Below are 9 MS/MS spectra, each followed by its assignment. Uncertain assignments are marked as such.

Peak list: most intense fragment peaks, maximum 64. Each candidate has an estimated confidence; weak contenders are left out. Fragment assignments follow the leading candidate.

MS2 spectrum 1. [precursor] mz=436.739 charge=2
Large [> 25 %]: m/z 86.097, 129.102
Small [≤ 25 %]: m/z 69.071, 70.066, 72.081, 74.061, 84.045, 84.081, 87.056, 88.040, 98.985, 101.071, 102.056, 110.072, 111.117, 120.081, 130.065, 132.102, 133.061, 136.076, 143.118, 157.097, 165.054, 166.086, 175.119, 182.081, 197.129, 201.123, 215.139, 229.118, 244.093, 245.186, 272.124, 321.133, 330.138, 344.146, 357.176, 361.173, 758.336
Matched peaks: 132.102 y1 +L, 245.186 y2 +L, 157.097 b2 +GV, 272.124 b3 +D, 129.102 a2, 201.123 int DL-CO, 229.118 int DL, 244.093 int DQ, 344.146 int DLD, 357.176 int LDQ, 72.081 imm(V), 84.045 imm(Q-NH3), 86.097 imm(L/I), 88.040 imm(D), 101.071 imm(Q)
Best match: GVDLDQLL
Assignment confidence: unlikely
Other contenders: none found
Precursor neutral mass: 871.463 Da

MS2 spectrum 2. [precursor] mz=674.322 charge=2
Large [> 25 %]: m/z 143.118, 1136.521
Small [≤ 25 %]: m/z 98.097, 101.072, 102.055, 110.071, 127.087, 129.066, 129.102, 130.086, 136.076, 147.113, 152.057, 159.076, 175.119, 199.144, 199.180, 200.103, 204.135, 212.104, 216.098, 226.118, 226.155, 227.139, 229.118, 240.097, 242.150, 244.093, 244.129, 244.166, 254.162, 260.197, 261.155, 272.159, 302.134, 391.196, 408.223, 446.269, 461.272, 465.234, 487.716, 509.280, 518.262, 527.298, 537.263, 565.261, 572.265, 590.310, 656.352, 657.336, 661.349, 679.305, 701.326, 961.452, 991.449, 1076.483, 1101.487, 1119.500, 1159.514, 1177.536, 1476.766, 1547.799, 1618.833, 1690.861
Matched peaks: 147.113 y1 +K, 261.155 y2 +N, 461.272 y4 +SL, 590.310 y5 +E, 961.452 y8 +DQQ, 1076.483 y9 +D, 1177.536 y10 +T, 272.159 b2 +(cam)-IT, 129.102 y1-H2O, 130.086 y1-NH3, 244.129 y2-NH3, 1159.514 y10-H2O, 143.118 a1, 244.166 a2, 101.072 imm(Q), 102.055 imm(E)
Best match: (cam)-ITDDQQESLNK
Assignment confidence: probable
Other contenders: none found
Elemental formula: C54H90N16O24; Intensity explained: 42%; Precursor neutral mass: 1346.629 Da

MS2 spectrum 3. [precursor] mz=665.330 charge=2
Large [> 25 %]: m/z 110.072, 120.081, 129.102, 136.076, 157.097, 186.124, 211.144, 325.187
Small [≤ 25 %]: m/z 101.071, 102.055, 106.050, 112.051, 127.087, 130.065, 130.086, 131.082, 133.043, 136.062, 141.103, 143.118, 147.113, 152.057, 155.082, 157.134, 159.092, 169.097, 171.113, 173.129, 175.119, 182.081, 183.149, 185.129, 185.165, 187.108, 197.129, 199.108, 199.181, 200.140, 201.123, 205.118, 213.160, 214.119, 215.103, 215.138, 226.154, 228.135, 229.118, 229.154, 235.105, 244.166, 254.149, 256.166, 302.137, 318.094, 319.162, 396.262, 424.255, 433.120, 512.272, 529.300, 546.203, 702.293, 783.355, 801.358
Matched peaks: 106.050 y1 +S, 205.118 y2 +V, 319.162 y3 +N, 529.300 y5 +PL, 157.097 b2 +GV, 256.166 b3 +V, 801.358 b8, 187.108 y2-H2O, 302.137 y3-NH3, 512.272 y5-NH3, 783.355 b8-H2O, 129.102 a2, 318.094 int DSD, 325.187 int PLN, 424.255 int PLNV, 433.120 int DSDD
Best match: GVVDSDDLPLNVS
Assignment confidence: confident
Other contenders: none found
Elemental formula: C56H92N14O23; Intensity explained: 35%; Precursor neutral mass: 1328.645 Da

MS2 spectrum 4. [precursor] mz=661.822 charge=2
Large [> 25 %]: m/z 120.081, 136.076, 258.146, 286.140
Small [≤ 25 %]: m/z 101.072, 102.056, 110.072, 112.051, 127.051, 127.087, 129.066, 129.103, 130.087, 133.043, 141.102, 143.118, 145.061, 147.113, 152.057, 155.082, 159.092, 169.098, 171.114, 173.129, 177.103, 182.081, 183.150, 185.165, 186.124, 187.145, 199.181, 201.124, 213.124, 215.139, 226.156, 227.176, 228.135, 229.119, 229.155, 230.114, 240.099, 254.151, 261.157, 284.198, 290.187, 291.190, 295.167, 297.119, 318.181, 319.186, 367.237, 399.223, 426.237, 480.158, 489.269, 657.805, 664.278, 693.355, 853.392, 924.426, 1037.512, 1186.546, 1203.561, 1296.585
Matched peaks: 147.113 y1 +K, 261.157 y2 +N, 489.269 y4 +DI, 693.355 y6 +GF, 853.392 y7 +C(cam), 924.426 y8 +A, 1037.512 y9 +I, 286.140 b2 +(cam)-DI, 399.223 b3 +I, 129.103 y1-H2O, 130.087 y1-NH3, 145.061 a1, 258.146 a2, 480.158 int C(cam)GFD, 120.081 imm(F), 133.043 imm(C(cam))
Best match: (cam)-DIIAC(cam)GFDINK
Assignment confidence: possible
Other contenders: D(cam)IIAC(cam)GFDINK, unlikely
Precursor neutral mass: 1321.629 Da

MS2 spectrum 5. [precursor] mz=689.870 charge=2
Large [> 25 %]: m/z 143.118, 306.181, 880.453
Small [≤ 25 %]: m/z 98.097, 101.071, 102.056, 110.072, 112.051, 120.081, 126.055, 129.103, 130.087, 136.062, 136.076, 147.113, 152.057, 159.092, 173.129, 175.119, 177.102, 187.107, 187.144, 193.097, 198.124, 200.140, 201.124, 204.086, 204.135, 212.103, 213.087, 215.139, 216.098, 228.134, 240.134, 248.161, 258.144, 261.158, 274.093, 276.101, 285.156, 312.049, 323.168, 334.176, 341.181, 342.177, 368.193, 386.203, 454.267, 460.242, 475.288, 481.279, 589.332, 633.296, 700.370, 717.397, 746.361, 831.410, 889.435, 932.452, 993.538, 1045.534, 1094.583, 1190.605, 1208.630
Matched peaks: 147.113 y1 +K, 248.161 y2 +T, 475.288 y4 +NL, 589.332 y5 +N, 880.453 y7 +YQ, 993.538 y8 +I, 1094.583 y9 +T, 1208.630 y10 +N, 285.156 b2 +(cam)-LN, 386.203 b3 +T, 129.103 y1-H2O, 130.087 y1-NH3, 700.370 y6-NH3, 368.193 b3-H2O, 481.279 b4-H2O, 143.118 a1, 187.144 int TI-CO, 200.140 int NL-CO, 215.139 int TI, 216.098 int NT, 228.134 int NL, 342.177 int NNL, 101.071 imm(Q), 136.076 imm(Y)
Best match: (cam)-LNTIYQNNLTK
Assignment confidence: probable
Other contenders: none found
Elemental formula: C60H99N17O20; Intensity explained: 52%; Precursor neutral mass: 1377.725 Da

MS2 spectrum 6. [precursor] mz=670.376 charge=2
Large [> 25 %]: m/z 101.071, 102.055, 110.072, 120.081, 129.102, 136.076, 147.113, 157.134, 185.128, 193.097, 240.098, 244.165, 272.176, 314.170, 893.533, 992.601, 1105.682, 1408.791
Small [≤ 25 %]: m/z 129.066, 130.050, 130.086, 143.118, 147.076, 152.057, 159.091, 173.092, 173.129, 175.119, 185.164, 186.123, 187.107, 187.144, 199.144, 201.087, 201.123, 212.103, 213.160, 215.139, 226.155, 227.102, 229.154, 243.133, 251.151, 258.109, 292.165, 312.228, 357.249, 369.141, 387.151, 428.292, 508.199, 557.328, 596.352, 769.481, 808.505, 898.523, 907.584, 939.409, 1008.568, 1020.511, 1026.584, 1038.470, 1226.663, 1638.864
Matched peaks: 147.113 y1 +K, 244.165 y2 +P, 357.249 y3 +L, 557.328 y5 +EA, 769.481 y7 +VL, 898.523 y8 +E, 1026.584 y9 +Q, 1226.663 y11 +AE, 185.128 b2 +IA, 314.170 b3 +E, 129.102 y1-H2O, 130.086 y1-NH3, 226.155 y2-H2O, 1008.568 y9-H2O, 157.134 a2, 369.141 int EQE-H2O, 387.151 int EQE, 101.071 imm(Q), 102.055 imm(E)
Best match: IAEQEVLEALPK
Assignment confidence: confident
Other contenders: none found
Elemental formula: C60H102N14O20; Intensity explained: 38%; Precursor neutral mass: 1338.737 Da

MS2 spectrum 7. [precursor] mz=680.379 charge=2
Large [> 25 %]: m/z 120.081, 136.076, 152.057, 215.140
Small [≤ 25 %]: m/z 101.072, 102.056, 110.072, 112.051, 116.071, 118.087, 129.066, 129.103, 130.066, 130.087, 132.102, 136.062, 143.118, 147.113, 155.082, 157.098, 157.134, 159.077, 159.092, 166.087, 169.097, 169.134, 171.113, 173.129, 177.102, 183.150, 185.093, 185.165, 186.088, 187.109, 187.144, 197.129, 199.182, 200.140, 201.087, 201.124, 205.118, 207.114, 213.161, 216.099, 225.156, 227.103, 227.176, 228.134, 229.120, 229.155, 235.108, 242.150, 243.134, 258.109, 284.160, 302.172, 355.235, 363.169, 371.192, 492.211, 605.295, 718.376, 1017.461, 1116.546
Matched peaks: 118.087 y1 +V, 215.140 y2 +P, 302.172 y3 +S, 235.108 b2 +SF, 363.169 b3 +Q, 492.211 b4 +E, 605.295 b5 +I, 718.376 b6 +L, 197.129 y2-H2O, 284.160 y3-H2O, 207.114 a2, 355.235 int ILQ, 371.192 int QEI, 101.072 imm(Q), 102.056 imm(E), 120.081 imm(F)
Best match: SFQEILQIVSPV
Assignment confidence: confident
Other contenders: none found
Elemental formula: C63H102N14O19; Intensity explained: 40%; Precursor neutral mass: 1358.743 Da

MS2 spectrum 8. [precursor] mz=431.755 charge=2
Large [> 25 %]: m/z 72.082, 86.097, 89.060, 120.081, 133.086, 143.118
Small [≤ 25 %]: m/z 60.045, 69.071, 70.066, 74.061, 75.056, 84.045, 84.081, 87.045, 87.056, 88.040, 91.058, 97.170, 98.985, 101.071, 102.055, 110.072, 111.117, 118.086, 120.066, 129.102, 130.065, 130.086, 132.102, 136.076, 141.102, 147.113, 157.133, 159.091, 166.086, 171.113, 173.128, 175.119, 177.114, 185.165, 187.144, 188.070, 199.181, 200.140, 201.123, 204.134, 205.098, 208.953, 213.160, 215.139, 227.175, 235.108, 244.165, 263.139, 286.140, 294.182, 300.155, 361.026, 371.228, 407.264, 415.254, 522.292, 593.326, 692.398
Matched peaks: 147.113 y1 +K, 294.182 y2 +F, 407.264 y3 +L, 522.292 y4 +D, 593.326 y5 +A, 692.398 y6 +V, 171.113 b2 +GI, 129.102 y1-H2O, 130.086 y1-NH3, 143.118 a2, 185.165 int IV-CO, 213.160 int IV, 286.140 int VAD, 300.155 int ADL, 72.082 imm(V), 84.081 imm(K-NH3), 86.097 imm(L/I), 88.040 imm(D), 120.081 imm(F)
Best match: GIVADLFK
Assignment confidence: probable
Other contenders: none found
Elemental formula: C41H67N9O11; Intensity explained: 60%; Precursor neutral mass: 861.495 Da

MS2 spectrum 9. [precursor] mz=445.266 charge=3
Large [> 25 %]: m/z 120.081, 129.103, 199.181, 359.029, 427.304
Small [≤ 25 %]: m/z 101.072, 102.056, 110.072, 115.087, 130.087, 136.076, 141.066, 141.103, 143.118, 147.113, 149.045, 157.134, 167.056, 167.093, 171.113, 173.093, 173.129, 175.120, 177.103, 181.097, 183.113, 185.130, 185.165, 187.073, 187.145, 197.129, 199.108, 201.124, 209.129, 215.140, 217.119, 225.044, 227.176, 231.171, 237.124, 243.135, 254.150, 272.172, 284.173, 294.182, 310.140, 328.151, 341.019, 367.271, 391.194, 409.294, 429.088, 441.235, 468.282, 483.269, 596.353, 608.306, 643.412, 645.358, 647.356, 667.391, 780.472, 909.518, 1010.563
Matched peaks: 147.113 y1 +K, 284.173 y2 +H, 483.269 y4 +AQ, 596.353 y5 +L, 780.472 y7 +IA, 909.518 y8 +E, 1010.563 y9 +T, 227.176 b2 +LI, 129.103 y1-H2O, 130.087 y1-NH3, 199.181 a2, 101.072 imm(Q), 102.056 imm(E), 110.072 imm(H)
Best match: LIPTEIALAQHK
Assignment confidence: confident
Other contenders: none found
Elemental formula: C61H104N16O17; Intensity explained: 23%; Precursor neutral mass: 1332.776 Da

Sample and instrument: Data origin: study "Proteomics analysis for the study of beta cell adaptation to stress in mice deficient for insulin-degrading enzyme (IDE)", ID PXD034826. The sample derives from Mus musculus. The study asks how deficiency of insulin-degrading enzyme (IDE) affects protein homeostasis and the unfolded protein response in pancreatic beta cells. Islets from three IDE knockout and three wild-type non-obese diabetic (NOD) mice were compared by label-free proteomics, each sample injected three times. Proteolytic enzyme: trypsin. Which instrument? timsTOF. Peaks come from MaxQuant's processed lists, in which most multiply charged fragments are given as 1+.